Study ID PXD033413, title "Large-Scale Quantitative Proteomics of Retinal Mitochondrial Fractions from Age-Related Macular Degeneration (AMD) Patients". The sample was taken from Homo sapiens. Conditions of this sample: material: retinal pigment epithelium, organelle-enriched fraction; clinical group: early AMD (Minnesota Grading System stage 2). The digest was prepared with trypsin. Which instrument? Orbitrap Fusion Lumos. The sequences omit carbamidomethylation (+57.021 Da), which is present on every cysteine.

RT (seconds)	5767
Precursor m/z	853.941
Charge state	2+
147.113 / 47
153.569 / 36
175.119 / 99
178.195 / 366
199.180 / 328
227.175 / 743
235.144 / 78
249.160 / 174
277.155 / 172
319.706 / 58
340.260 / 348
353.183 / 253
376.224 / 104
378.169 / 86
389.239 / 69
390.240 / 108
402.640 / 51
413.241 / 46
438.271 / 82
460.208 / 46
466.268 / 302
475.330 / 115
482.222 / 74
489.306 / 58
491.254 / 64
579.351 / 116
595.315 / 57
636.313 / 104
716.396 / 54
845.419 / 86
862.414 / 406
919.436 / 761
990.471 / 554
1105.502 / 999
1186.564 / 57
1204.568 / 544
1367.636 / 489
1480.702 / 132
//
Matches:
#1 LLLYVDAGPETMTQR, probability 0.99
PTMs: none
Calculated mass: 1705.8709 Da
Intensity explained: 78%
Observed mass: 1705.867 Da
Peptide ends: one end was not made by the enzyme
Assigned peaks: y1 at 175.119 | y5 at 636.313 | y7 at 862.414 | y8 at 919.436 | y9 at 990.471 | y10 at 1105.502 | y11 at 1204.568 | y12 at 1367.636 | y13 at 1480.702 | b2 at 227.175 | b3 at 340.260 | y11-H2O at 1186.564 | a2 at 199.180 | precursor-NH3(2+) at 845.419 | int LY-CO at 249.160 | int LY at 277.155 | int LYV at 376.224 | int YVD at 378.169 | int LLY at 390.240 | int LLYV at 489.306 | int LYVD at 491.254